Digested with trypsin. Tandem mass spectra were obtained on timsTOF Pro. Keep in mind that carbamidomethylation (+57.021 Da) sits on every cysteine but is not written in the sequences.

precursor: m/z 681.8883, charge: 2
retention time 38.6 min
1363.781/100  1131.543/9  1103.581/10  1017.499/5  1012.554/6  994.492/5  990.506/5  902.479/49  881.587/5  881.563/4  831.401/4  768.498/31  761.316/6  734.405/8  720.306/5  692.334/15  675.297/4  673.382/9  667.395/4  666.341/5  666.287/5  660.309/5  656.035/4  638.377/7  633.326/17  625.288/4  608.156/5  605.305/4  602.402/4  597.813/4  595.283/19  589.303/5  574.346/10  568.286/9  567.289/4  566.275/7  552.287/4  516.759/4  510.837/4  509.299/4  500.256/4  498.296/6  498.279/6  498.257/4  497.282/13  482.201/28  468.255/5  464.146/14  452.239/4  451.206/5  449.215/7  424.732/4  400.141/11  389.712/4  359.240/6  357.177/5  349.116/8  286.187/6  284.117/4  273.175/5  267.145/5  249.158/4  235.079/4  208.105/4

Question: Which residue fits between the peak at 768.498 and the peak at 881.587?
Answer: The spacing comes out at 113.089. That corresponds to leucine or isoleucine (L/I), residue mass 113.084.

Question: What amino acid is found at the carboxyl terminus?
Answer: Lysine, K.

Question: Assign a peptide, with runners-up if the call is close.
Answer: SQEHLPALNLLK
Match confidence: 0.99

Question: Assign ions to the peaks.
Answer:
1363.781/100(none)  1131.543/9(none)  1103.581/10(b10)  1017.499/5(none)  1012.554/6(none)  994.492/5(none)  990.506/5(b9)  902.479/49(none)  881.587/5(y8)  881.563/4(none)  831.401/4(none)  768.498/31(y7)  761.316/6(none)  734.405/8(none)  720.306/5(none)  692.334/15(b6)  675.297/4(b6-NH3)  673.382/9(parent-NH3++)  667.395/4(none)  666.341/5(none)  666.287/5(none)  660.309/5(none)  656.035/4(none)  638.377/7(y11++)  633.326/17(none)  625.288/4(none)  608.156/5(none)  605.305/4(none)  602.402/4(none)  597.813/4(none)  595.283/19(b5)  589.303/5(none)  574.346/10(y10++)  568.286/9(none)  567.289/4(a5)  566.275/7(none)  552.287/4(b10++)  516.759/4(none)  510.837/4(none)  509.299/4(none)  500.256/4(none)  498.296/6(none)  498.279/6(none)  498.257/4(none)  497.282/13(none)  482.201/28(b4)  468.255/5(none)  464.146/14(none)  452.239/4(none)  451.206/5(none)  449.215/7(none)  424.732/4(none)  400.141/11(none)  389.712/4(none)  359.240/6(none)  357.177/5(none)  349.116/8(none)  286.187/6(none)  284.117/4(none)  273.175/5(none)  267.145/5(none)  249.158/4(none)  235.079/4(none)  208.105/4(none)

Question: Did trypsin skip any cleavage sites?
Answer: No, none.

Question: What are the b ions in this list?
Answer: b4, b5, b6, b9 and b10.

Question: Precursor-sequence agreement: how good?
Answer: The theoretical m/z is 681.8906, which gives an error of -3.4 ppm.

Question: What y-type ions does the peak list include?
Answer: y7, y8, y10 and y11.